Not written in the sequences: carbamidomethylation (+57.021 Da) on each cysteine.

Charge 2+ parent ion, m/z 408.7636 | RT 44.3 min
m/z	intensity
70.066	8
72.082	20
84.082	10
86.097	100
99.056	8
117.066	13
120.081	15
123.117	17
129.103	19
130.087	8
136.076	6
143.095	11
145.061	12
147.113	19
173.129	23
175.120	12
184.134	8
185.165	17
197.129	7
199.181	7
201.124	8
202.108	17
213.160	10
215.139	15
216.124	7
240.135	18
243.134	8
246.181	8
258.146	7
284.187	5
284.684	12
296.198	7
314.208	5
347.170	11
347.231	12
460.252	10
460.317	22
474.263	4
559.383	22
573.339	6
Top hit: GSLVLTVK [confident, 99%]
Mods: none
Monoisotopic mass: 815.5117 Da
Precursor error: +1.2 ppm
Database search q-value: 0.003
Precursor neutral mass: 815.513 Da
Fragment annotation:
86.10,immonium L/I
173.13,internal-SL-CO
460.32,y4
559.38,y5
72.08,immonium V
129.10,y1-H2O
147.11,y1
240.14,b3-H2O
185.17,internal-LV-CO
215.14,internal-LT
117.07,a2
347.23,y3
145.06,b2
84.08,immonium K-NH3
213.16,internal-LV
201.12,internal-SL
246.18,y2
130.09,y1-NH3
296.20,internal-VLT-H2O
258.15,b3
197.13,internal-LT-H2O
314.21,internal-VLT

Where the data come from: The analysed material came from Ectocarpus siliculosus. The study surveys histone post-translational modifications in the brown alga Ectocarpus by mass spectrometry of gel-purified histones. It combines this census with ChIP-seq and RNA-seq of sporophyte and gametophyte generations to relate histone marks to generation-biased gene expression. The deposited runs are identification runs. Experimental condition: strain: Ec32; material: histones from isolated nuclei; extract: acid-extracted histones, SDS-PAGE gel band, protease digest. Peptides were produced with trypsin as the protease. Acquisition details: instrument Q Exactive HF-X, fragmentation HCD.